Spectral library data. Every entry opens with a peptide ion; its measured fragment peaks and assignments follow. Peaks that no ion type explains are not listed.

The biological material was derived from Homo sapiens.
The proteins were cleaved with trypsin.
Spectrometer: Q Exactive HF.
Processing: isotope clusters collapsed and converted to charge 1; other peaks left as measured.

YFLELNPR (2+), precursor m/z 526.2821
888.488/0.16 [y7],741.422/1.00 [y6],628.344/0.37 [y5],499.297/0.36 [y4],311.138/0.18 [b2],283.143/0.73 [a2],272.171/0.14 [y2],255.145/0.26 [y2-NH3],243.133/0.13 [internal LE],228.134/0.07 [internal LN]
215.138/0.12 [internal LE-CO],175.119/0.25 [y1],158.093/0.07 [y1-NH3]
How sure: very high, 99%